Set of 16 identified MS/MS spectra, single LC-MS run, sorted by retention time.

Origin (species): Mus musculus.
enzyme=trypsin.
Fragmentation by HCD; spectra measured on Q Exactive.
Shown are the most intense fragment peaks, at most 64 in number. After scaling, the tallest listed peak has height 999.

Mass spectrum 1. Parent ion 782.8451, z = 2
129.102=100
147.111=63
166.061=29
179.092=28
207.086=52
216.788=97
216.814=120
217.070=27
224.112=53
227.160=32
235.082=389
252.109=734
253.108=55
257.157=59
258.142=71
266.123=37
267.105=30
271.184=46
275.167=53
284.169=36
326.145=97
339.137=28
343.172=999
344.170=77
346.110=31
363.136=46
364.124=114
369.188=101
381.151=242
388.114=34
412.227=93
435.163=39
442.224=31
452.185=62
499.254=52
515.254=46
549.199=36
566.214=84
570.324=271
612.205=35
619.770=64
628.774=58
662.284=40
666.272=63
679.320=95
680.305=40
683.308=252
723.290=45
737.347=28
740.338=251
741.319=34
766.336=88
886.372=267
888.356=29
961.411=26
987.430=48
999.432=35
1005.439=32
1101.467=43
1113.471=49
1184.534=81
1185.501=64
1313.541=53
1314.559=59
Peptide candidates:
1) NHEANLPC[+58.0055]ESHQK	0.90
Interpreted peaks:
* 252.109 = b_2
* 235.082 = b_2-NH3
* 886.372 = y_7
* 381.151 = b_3
* 364.124 = b_3-NH3
* 129.102 = y_1-H2O
* 679.320 = b_6
* 412.227 = y_3
* 1184.534 = y_10
* 258.142 = y_2-NH3
* 147.111 = y_1
* 452.185 = b_4
* 257.157 = y_2-H2O
* 224.112 = a_2
* 275.167 = y_2
* 499.254 = y_4
* 1113.471 = y_9
* 363.136 = b_3-H2O
* 662.284 = b_6-NH3
* 435.163 = b_4-NH3
* 549.199 = b_5-NH3
* 612.205 = int(PC[+58.0055]ESH)
* 999.432 = y_8
* 388.114 = int(PC[+58.0055]E)

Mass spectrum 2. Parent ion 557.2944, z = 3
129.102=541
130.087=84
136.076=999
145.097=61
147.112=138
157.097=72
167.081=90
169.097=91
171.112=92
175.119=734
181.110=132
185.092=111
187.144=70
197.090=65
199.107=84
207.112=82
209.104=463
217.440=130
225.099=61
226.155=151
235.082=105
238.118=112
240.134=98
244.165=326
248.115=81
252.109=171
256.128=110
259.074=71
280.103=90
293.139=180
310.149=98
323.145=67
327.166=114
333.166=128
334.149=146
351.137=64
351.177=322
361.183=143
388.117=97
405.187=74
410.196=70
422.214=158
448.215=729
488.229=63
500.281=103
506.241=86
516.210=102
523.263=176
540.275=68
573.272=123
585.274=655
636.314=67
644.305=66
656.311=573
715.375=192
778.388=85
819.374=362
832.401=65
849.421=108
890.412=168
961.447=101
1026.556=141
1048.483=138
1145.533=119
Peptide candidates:
1) KPC[+58.0055]EKPTLSQGAQPK	0.90
Interpreted peaks:
* 129.102 = y_1-H2O
* 244.165 = y_2
* 715.375 = y_7
* 226.155 = b_2
* 1026.556 = y_10
* 147.112 = y_1
* 500.281 = y_5
* 516.210 = b_4
* 130.087 = y_1-NH3
* 644.305 = b_5
Apparently also in the isolation window: VNHATPSAAYAHSADR (3+, m/z 556.60): y_1 175.119, b_3 351.177, y_3 361.183, b_4 422.214, y_4 448.215, b_5 523.263, y_5 585.274, y_6 656.311, y_7 819.374, b_9 849.421, y_8 890.412, y_9 961.447, y_10 1048.483, y_11 1145.533

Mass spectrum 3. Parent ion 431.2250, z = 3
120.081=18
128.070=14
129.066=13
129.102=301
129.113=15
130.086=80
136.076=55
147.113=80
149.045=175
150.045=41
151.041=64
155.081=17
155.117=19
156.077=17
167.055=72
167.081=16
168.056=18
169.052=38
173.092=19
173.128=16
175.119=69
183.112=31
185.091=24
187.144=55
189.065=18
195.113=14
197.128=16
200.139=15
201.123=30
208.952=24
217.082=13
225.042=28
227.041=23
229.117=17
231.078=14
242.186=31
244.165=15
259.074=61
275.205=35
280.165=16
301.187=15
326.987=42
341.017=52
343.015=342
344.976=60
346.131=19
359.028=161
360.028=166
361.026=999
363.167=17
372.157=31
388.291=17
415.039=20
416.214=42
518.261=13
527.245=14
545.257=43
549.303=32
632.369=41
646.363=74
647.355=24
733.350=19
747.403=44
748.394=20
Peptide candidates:
1) KATDETPC[+58.0055]LKK	0.90
Interpreted peaks:
* 129.102 = y_1-H2O
* 130.086 = y_1-NH3
* 147.113 = y_1
* 646.363 = y_5
* 747.403 = y_6
* 545.257 = b_5
* 416.214 = b_4
* 275.205 = y_2
* 549.303 = y_4
* 183.112 = b_2-NH3
* 388.291 = y_3
* 200.139 = b_2
* 301.187 = b_3
* 527.245 = b_5-H2O

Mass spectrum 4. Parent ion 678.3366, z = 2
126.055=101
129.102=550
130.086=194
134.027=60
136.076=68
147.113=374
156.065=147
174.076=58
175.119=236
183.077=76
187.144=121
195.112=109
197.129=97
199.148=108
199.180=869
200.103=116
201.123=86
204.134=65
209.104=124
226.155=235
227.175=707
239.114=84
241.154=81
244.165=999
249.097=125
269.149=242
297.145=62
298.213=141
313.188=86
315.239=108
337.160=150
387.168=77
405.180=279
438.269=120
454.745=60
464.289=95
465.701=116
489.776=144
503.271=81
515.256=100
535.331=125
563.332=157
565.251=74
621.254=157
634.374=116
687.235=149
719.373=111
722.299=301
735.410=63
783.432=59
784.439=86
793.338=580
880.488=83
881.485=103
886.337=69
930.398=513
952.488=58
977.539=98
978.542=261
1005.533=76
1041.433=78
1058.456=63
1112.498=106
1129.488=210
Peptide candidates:
1) LLAQHATSEC[+58.0055]PK	0.90
Interpreted peaks:
* 244.165 = y_2
* 199.180 = a_2
* 227.175 = b_2
* 793.338 = y_7
* 129.102 = y_1-H2O
* 930.398 = y_8
* 147.113 = y_1
* 722.299 = y_6
* 405.180 = y_3
* 226.155 = y_2-H2O
* 1129.488 = y_10
* 130.086 = y_1-NH3
* 563.332 = b_5
* 621.254 = y_5
* 337.160 = int(AQH)
* 298.213 = b_3
* 535.331 = a_5
* 209.104 = int(HA)
* 200.103 = int(AQ)
* 465.701 = y_8²⁺
* 1112.498 = b_10
* 313.188 = int(LAQ)
* 1041.433 = y_9-NH3
* 387.168 = y_3-H2O
* 565.251 = y_10²⁺
* 735.410 = b_7
* 1058.456 = y_9

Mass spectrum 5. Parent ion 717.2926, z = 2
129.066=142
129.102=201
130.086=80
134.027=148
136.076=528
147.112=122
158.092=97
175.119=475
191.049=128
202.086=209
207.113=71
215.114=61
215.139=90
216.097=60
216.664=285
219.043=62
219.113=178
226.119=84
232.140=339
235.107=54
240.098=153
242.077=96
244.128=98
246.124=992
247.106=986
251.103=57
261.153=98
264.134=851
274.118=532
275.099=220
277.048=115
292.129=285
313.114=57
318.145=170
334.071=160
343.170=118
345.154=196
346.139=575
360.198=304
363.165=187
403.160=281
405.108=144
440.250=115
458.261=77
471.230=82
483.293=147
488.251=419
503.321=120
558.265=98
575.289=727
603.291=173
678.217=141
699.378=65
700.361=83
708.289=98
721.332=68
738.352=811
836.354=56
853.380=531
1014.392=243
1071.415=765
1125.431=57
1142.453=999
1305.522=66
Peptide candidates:
1) QYAGC[+58.0055]DYSQQGR	0.90
Interpreted peaks:
* 1142.453 = y_10
* 264.134 = a_2
* 738.352 = y_6
* 1071.415 = y_9
* 575.289 = y_5
* 346.139 = b_3-NH3
* 274.118 = b_2-H2O
* 853.380 = y_7
* 136.076 = Y immonium
* 175.119 = y_1
* 232.140 = y_2
* 360.198 = y_3
* 292.129 = b_2
* 403.160 = b_4-NH3
* 1014.392 = y_8
* 275.099 = b_2-NH3
* 345.154 = b_3-H2O
* 363.165 = b_3
* 334.071 = int(GC[+58.0055]D)
* 405.108 = int(AGC[+58.0055]D)
* 129.066 = int(AG)
* 678.217 = b_6-H2O
* 191.049 = int(GC[+58.0055]-CO)
* 343.170 = y_3-NH3
* 277.048 = int(C[+58.0055]D)
* 558.265 = y_5-NH3
* 708.289 = p-H2O²⁺
* 158.092 = y_1-NH3
* 471.230 = y_4-NH3
* 207.113 = int(YA-CO)
* 721.332 = y_6-NH3
* 1305.522 = y_11
* 219.043 = int(GC[+58.0055])
* 215.114 = y_2-NH3
* 216.097 = int(SQ)
* 251.103 = int(YS)
* 1125.431 = y_10-NH3
* 836.354 = y_7-NH3
* 235.107 = int(YA)

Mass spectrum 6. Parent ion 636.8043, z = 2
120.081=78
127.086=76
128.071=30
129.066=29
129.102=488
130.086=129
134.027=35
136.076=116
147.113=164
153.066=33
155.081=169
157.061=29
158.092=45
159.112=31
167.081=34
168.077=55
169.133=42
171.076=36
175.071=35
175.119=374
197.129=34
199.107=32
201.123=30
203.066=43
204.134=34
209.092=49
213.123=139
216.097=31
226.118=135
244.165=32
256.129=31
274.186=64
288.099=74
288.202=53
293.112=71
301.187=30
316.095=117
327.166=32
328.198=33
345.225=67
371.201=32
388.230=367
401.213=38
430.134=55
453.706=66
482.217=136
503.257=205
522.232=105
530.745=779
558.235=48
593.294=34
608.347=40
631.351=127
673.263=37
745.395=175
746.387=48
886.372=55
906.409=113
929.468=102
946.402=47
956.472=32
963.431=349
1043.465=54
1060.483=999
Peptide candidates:
1) [+42.0106]-AVPGC[+58.0055]NKDNVR	0.90
Interpreted peaks:
* 1060.483 = y_9
* 530.745 = y_9²⁺
* 175.119 = y_1
* 388.230 = y_3
* 963.431 = y_8
* 503.257 = y_4
* 745.395 = y_6
* 155.081 = int(PG)
* 213.123 = b_2
* 482.217 = y_8²⁺
* 631.351 = y_5
* 316.095 = int(PGC[+58.0055])
* 906.409 = y_7
* 522.232 = y_9-NH3²⁺
* 127.086 = int(PG-CO)
* 453.706 = y_7²⁺
* 274.186 = y_2
* 1043.465 = y_9-NH3
* 558.235 = int(PGC[+58.0055]NK)
* 946.402 = y_8-NH3
* 158.092 = y_1-NH3
* 169.133 = int(VP-CO)
* 673.263 = int(PGC[+58.0055]NKD)
* 197.129 = int(VP)
* 371.201 = y_3-NH3

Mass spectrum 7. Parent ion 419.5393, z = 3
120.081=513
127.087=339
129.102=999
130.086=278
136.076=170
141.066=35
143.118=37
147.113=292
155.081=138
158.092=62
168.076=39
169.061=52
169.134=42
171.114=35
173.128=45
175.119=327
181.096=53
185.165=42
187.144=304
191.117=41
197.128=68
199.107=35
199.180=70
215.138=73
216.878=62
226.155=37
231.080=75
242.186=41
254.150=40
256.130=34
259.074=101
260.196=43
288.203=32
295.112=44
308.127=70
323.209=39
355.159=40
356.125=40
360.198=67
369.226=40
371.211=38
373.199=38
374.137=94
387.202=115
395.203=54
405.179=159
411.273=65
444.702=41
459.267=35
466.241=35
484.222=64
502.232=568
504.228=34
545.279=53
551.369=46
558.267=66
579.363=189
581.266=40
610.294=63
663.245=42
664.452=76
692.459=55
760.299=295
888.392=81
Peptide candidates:
1) GPTIKPC[+58.0055]PPC[+58.0055]K	0.90
Interpreted peaks:
* 129.102 = y_1-H2O
* 502.232 = y_4
* 127.087 = a_2
* 760.299 = y_6
* 147.113 = y_1
* 130.086 = y_1-NH3
* 405.179 = y_3
* 155.081 = b_2
* 888.392 = y_7
* 308.127 = y_2
* 484.222 = y_4-H2O
* 663.245 = y_5
* 444.702 = y_7²⁺
* 356.125 = int(PC[+58.0055]P)
* 466.241 = b_9-H2O²⁺
* 256.130 = b_3

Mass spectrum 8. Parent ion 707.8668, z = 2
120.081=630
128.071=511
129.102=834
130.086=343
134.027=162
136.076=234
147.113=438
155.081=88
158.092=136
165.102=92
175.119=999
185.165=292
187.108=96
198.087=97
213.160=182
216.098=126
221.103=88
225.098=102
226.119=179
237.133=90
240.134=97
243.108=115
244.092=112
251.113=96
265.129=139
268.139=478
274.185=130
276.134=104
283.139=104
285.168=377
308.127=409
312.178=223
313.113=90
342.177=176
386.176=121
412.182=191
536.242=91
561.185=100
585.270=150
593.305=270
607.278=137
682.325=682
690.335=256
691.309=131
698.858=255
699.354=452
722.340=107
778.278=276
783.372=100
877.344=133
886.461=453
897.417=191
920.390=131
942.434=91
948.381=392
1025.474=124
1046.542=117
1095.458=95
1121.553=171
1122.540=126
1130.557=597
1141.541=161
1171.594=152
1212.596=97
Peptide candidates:
1) QRPGQQIATC[+58.0055]VR	0.90
Interpreted peaks:
* 175.119 = y_1
* 1130.557 = y_10
* 268.139 = b_2-NH3
* 699.354 = p-NH3²⁺
* 285.168 = b_2
* 698.858 = p-H2O²⁺
* 1141.541 = b_10
* 607.278 = y_5
* 158.092 = y_1-NH3
* 274.185 = y_2
* 283.139 = int(PGQ)
* 536.242 = y_4

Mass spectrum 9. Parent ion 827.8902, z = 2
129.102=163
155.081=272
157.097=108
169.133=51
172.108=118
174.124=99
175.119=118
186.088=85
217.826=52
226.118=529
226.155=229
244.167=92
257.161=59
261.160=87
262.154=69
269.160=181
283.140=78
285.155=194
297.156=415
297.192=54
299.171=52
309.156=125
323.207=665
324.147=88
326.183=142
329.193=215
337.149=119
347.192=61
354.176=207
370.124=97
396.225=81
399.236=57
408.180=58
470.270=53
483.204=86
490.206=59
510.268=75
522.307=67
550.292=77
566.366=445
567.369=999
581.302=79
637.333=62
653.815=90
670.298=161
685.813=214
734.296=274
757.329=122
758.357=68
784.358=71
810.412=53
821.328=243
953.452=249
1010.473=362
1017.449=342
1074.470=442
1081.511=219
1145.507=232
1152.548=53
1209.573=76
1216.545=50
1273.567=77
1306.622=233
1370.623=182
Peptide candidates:
1) VGQPGAAGPVSPM[+15.9949]C[+58.0055]PGR	0.90
Interpreted peaks:
* 226.118 = int(PGA)
* 1074.470 = y_10
* 297.156 = int(PGAA)
* 1010.473 = y_10-CH4SO
* 1017.449 = y_9
* 734.296 = y_6
* 953.452 = y_9-CH4SO
* 821.328 = y_7
* 1306.622 = y_14-CH4SO
* 1145.507 = y_11
* 1081.511 = y_11-CH4SO
* 329.193 = y_3
* 685.813 = y_14²⁺
* 354.176 = int(QPGA)
* 285.155 = b_3
* 1370.623 = y_14
* 129.102 = a_2
* 670.298 = y_6-CH4SO
* 757.329 = y_7-CH4SO
* 175.119 = y_1
* 157.097 = b_2
* 653.815 = y_14-CH4SO²⁺
* 581.302 = b_7
* 283.140 = int(GQP)
* 1273.567 = y_13
* 1209.573 = y_13-CH4SO
* 510.268 = b_6
* 257.161 = a_3
* 490.206 = y_4
* 1152.548 = y_12-CH4SO
* 1216.545 = y_12

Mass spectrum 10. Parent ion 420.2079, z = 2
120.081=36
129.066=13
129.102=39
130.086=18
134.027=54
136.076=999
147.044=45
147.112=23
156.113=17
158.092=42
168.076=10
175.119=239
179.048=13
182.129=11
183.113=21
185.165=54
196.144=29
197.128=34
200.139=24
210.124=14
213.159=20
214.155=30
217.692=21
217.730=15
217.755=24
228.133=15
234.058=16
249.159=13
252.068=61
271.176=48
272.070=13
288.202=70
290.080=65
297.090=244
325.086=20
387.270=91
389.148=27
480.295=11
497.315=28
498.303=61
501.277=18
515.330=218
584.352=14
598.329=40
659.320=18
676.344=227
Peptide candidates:
1) YC[+58.0055]AGLVR	0.85
Interpreted peaks:
* 136.076 = Y immonium
* 297.090 = a_2
* 175.119 = y_1
* 676.344 = y_6
* 515.330 = y_5
* 387.270 = y_3
* 290.080 = int(C[+58.0055]AG)
* 498.303 = y_5-NH3
* 185.165 = int(LV-CO)
* 158.092 = y_1-NH3
* 325.086 = b_2
* 213.159 = int(LV)
* 659.320 = y_6-NH3
* 129.066 = int(AG)

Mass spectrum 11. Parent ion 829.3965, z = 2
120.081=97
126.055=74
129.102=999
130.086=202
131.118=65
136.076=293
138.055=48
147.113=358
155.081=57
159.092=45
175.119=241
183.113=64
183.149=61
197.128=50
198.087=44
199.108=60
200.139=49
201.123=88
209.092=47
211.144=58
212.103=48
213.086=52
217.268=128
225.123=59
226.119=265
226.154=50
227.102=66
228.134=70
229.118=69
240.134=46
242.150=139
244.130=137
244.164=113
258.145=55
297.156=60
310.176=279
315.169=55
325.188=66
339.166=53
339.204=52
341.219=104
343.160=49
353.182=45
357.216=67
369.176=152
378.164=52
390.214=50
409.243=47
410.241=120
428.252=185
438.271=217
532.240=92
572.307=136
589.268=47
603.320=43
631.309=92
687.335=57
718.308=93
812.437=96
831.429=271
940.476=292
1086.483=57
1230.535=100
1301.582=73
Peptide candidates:
1) LDKAC[+58.0055]EPGVDYVYK	0.90
Interpreted peaks:
* 129.102 = y_1-H2O
* 147.113 = y_1
* 136.076 = Y immonium
* 940.476 = y_8
* 310.176 = y_2
* 130.086 = y_1-NH3
* 428.252 = b_4
* 369.176 = int(PGVD)
* 572.307 = y_4
* 410.241 = b_4-H2O
* 1230.535 = y_10
* 718.308 = b_6
* 532.240 = int(PGVDY)
* 631.309 = int(PGVDYV)
* 201.123 = a_2
* 1301.582 = y_11
* 229.118 = b_2
* 357.216 = b_3
* 1086.483 = b_10
* 687.335 = y_5
* 315.169 = int(DKA)
* 339.204 = b_3-H2O
* 378.164 = int(VDY)
* 409.243 = y_3
* 589.268 = b_5

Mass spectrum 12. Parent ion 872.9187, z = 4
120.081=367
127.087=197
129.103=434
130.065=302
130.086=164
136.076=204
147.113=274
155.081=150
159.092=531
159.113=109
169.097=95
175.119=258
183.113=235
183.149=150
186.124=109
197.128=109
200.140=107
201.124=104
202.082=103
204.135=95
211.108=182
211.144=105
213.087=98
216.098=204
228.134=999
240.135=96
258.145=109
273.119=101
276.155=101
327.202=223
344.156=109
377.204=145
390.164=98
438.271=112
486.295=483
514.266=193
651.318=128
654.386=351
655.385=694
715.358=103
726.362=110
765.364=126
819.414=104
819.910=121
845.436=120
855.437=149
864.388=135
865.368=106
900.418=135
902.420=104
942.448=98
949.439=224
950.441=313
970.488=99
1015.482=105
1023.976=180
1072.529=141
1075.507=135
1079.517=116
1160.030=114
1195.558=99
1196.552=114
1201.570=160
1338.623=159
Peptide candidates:
1) LNVQKSNWEAGNTFTC[+58.0055]SVLHEGLHNHHTEK	0.90
Interpreted peaks:
* 228.134 = b_2
* 159.092 = W immonium
* 129.103 = y_1-H2O
* 120.081 = F immonium
* 950.441 = y_16²⁺
* 147.113 = y_1
* 327.202 = b_3
* 216.098 = int(NT)
* 514.266 = y_4
* 211.108 = b_2-NH3
* 1023.976 = y_17²⁺
* 130.086 = y_1-NH3
* 1201.570 = y_10
* 1338.623 = y_11
* 377.204 = y_3
* 1072.529 = y_9
* 651.318 = y_5
* 765.364 = y_6
* 819.910 = y_14²⁺ iso1
* 1160.030 = y_20²⁺
* 726.362 = y_12²⁺
* 258.145 = y_2-H2O
* 344.156 = int(AGNT)
* 200.140 = a_2
* 819.414 = y_14²⁺
* 902.420 = y_7
* 202.082 = int(SN)
* 276.155 = y_2
* 273.119 = int(GNT)
* 1195.558 = y_21²⁺

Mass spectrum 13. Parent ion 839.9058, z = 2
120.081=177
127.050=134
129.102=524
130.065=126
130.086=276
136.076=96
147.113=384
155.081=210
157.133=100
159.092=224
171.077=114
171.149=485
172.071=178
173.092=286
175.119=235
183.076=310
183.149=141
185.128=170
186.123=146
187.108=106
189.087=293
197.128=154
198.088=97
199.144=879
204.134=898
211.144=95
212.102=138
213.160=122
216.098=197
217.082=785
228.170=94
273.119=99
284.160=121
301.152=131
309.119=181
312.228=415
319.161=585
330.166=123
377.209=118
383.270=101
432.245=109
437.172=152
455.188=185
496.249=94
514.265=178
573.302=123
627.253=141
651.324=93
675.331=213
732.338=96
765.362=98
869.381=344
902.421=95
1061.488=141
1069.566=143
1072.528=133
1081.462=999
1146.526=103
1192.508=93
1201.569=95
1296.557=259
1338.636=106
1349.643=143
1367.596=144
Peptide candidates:
1) VVLASQPDLEC[+58.0055]GFSR	0.90
Interpreted peaks:
* 1081.462 = y_9
* 199.144 = b_2
* 171.149 = a_2
* 312.228 = b_3
* 869.381 = y_7
* 1296.557 = y_11
* 175.119 = y_1
* 120.081 = F immonium
* 1367.596 = y_12
* 627.253 = y_5

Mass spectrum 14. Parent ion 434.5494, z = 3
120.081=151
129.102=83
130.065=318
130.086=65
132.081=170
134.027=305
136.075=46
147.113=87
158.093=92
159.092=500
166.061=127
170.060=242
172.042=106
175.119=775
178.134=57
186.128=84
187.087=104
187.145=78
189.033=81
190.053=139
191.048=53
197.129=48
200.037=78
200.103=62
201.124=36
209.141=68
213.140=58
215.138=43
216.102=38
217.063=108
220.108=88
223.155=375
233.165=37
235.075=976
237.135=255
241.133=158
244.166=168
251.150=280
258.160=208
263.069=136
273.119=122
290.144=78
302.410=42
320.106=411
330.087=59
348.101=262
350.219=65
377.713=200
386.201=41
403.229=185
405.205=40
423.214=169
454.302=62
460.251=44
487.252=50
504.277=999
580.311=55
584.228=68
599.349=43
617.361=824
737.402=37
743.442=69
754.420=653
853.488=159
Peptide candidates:
1) TC[+58.0055]WVHITLDR	0.90
Interpreted peaks:
* 504.277 = y_4
* 235.075 = a_2
* 617.361 = y_5
* 175.119 = y_1
* 754.420 = y_6
* 159.092 = W immonium
* 320.106 = int(C[+58.0055]W-CO)
* 223.155 = int(HI-CO)
* 251.150 = int(HI)
* 348.101 = int(C[+58.0055]W)
* 237.135 = int(VH)
* 377.713 = y_6²⁺
* 403.229 = y_3
* 423.214 = int(WVH)
* 853.488 = y_7
* 263.069 = b_2
* 273.119 = y_2-NH3
* 158.093 = y_1-NH3
* 290.144 = y_2
* 187.145 = int(IT-CO)
* 584.228 = int(C[+58.0055]WVH)
* 209.141 = int(VH-CO)
* 350.219 = int(VHI)
* 487.252 = y_4-NH3
* 197.129 = int(IT-H2O)
* 215.138 = int(IT)
* 599.349 = y_5-H2O
* 386.201 = y_3-NH3

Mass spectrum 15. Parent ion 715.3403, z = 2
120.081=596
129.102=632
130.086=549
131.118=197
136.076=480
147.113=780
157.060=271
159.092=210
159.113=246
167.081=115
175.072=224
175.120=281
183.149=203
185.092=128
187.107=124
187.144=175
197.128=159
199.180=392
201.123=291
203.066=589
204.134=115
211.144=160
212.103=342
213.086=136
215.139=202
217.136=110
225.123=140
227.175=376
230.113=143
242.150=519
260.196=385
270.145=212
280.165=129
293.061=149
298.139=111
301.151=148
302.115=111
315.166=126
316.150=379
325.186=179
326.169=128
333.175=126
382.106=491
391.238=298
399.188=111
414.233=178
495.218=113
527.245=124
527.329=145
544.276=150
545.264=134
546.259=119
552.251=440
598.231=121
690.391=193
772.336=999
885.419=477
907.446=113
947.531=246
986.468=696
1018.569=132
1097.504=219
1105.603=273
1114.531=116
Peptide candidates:
1) SDLQTLGYC[+58.0055]MLK	0.90
Interpreted peaks:
* 772.336 = y_6
* 147.113 = y_1
* 986.468 = y_8
* 129.102 = y_1-H2O
* 203.066 = b_2
* 130.086 = y_1-NH3
* 242.150 = int(LQ)
* 382.106 = int(GYC[+58.0055])
* 136.076 = Y immonium
* 885.419 = y_7
* 552.251 = y_4
* 260.196 = y_2
* 316.150 = b_3
* 212.103 = int(QT-H2O)
* 391.238 = y_3
* 175.072 = a_2
* 1097.504 = y_9-NH3
* 215.139 = int(TL)
* 187.144 = int(TL-CO)
* 197.128 = int(TL-H2O)
* 293.061 = int(C[+58.0055]M)
* 230.113 = int(QT)
* 527.245 = b_5-H2O
* 1114.531 = y_9
* 298.139 = b_3-H2O

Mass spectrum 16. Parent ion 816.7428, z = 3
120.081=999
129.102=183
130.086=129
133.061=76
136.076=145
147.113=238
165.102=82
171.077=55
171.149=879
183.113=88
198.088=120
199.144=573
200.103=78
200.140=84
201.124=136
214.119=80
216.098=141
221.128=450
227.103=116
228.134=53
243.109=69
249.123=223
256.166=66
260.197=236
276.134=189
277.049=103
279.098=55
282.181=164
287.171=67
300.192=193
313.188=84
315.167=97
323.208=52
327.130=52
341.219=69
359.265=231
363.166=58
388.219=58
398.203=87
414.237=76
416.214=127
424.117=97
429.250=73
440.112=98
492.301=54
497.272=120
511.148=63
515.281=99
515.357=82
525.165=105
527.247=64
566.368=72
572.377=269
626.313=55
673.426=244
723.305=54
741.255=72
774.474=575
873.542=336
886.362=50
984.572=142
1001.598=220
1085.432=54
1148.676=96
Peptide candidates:
1) VVTFC[+58.0055]DYAQNTFQVTTGGVVLK	0.90
Interpreted peaks:
* 120.081 = F immonium
* 171.149 = a_2
* 774.474 = y_8
* 199.144 = b_2
* 221.128 = int(TF-CO)
* 873.542 = y_9
* 572.377 = y_6
* 673.426 = y_7
* 147.113 = y_1
* 260.197 = y_2
* 359.265 = y_3
* 249.123 = int(TF)
* 1001.598 = y_10
* 300.192 = b_3
* 276.134 = int(FQ)
* 129.102 = y_1-H2O
* 282.181 = b_3-H2O
* 136.076 = Y immonium
* 984.572 = y_10-NH3
* 216.098 = int(NT)
* 201.124 = int(VT)
* 130.086 = y_1-NH3
* 198.088 = int(NT-H2O)
* 525.165 = int(TFC[+58.0055]D)
* 277.049 = int(C[+58.0055]D)
* 440.112 = int(C[+58.0055]DY)
* 315.167 = int(TGGV)
* 424.117 = int(FC[+58.0055]D)
* 1148.676 = y_11
* 183.113 = int(VT-H2O)
* 313.188 = int(GGVV)
* 200.140 = int(QV-CO)
* 515.357 = y_5
* 214.119 = int(GGV)
* 200.103 = int(AQ)
* 429.250 = b_4-H2O
* 243.109 = int(QN)
* 256.166 = int(GVV)
* 511.148 = int(C[+58.0055]DYA)
* 363.166 = int(YAQ)
* 279.098 = int(DY)
* 492.301 = y_10-H2O²⁺
* 723.305 = b_6
* 228.134 = int(QV)
* 886.362 = b_7